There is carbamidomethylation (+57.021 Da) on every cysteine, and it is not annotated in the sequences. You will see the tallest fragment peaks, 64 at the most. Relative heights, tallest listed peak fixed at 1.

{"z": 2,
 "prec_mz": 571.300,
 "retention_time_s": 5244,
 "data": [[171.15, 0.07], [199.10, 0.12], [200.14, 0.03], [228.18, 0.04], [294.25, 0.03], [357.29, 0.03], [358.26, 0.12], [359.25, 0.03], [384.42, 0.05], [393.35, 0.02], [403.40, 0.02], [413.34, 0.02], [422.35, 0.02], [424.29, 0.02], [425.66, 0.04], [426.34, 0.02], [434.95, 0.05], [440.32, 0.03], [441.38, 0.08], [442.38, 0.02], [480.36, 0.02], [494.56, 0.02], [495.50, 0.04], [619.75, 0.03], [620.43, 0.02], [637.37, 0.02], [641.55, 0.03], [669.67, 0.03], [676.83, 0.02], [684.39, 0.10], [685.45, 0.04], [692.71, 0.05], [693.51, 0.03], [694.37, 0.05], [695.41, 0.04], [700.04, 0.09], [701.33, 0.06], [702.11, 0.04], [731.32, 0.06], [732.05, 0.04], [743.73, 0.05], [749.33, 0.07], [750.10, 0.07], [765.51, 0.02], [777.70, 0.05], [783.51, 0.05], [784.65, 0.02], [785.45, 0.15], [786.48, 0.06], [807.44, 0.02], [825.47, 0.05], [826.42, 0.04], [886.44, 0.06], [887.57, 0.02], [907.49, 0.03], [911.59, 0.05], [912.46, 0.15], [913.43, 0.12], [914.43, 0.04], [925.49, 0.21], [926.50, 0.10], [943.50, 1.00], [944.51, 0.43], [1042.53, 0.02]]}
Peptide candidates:
- VVGTTQDFFK [99%]
Modified residues: none
Molecular formula: C53H80N12O16
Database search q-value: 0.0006
Order taken from the database: Q6-D7, F9-K10
Annotated peaks:
943.50 → y8
944.51 → y8 13C
925.49 → y8-H2O
785.45 → y6
199.10 → b2
684.39 → y5
441.38 → y3
171.15 → a2
786.48 → y6 13C
701.33 → b7
886.44 → y7
228.18 → a3
685.45 → y5 13C
440.32 → b5-H2O
357.29 → b4
294.25 → y2
442.38 → y3 13C
1042.53 → y9
424.29 → y3-NH3
887.57 → y7 13C

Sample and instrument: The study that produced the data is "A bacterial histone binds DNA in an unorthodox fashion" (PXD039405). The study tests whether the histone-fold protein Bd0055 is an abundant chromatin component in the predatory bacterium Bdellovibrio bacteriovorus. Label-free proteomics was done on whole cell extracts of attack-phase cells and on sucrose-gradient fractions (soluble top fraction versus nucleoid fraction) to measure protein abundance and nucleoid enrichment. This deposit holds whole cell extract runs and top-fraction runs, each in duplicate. Sample conditions: organism: Bdellovibrio bacteriovorus; material: cells; extract: sucrose gradient top fraction (soluble cytosolic proteins); method: LTQ Orbitrap Velos, CID, 120 min stepped gradient. Protein cleavage by trypsin. Fragmentation | CID. The fragment scans are low resolution (about ±0.5 m/z).